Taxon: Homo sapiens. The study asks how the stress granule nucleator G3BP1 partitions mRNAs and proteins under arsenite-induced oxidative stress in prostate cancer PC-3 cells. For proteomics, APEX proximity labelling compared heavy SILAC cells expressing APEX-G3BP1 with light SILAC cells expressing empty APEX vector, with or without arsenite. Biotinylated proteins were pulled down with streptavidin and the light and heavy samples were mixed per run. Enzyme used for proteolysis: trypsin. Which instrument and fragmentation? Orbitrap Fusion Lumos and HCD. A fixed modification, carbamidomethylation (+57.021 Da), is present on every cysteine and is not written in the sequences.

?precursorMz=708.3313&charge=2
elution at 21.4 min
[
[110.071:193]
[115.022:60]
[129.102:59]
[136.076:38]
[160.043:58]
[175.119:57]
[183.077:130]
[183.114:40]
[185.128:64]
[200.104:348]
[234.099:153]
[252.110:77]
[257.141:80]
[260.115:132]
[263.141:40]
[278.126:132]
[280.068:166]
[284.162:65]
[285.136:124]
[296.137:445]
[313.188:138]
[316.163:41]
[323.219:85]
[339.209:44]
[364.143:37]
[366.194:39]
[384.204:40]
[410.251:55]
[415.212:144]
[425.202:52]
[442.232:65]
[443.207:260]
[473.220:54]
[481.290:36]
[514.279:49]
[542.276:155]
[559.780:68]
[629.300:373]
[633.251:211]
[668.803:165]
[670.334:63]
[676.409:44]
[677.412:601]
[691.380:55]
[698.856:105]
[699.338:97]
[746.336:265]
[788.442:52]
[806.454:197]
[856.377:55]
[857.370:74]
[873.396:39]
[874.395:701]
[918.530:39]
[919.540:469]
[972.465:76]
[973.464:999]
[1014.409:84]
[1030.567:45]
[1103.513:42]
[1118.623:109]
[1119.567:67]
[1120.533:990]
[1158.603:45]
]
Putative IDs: {"GTHFVQLCCQR[Label:13C(6)15N(4)]": "99%"}
Molecular formula: C52[13C]6H92N16[15N]4O17S2 | Theoretical neutral mass: 1414.6473 Da | Mass error: +0.5 ppm | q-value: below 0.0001 | Species: Homo sapiens | Measured neutral mass: 1414.648 Da
Peak labels:
m/z 185.128: y1
m/z 313.188: y2
m/z 473.220: y3
m/z 633.251: y4
m/z 746.336: y5
m/z 874.395: y6
m/z 973.464: y7
m/z 1120.533: y8
m/z 629.300: y9++
m/z 296.137: b3
m/z 443.207: b4
m/z 542.276: b5
m/z 670.334: b6
m/z 857.370: y6-NH3
m/z 1103.513: y8-NH3
m/z 278.126: b3-H2O
m/z 415.212: a4
m/z 514.279: a5
m/z 257.141: int(HF-CO)
m/z 285.136: int(HF)
m/z 384.204: int(HFV)
m/z 110.071: imm H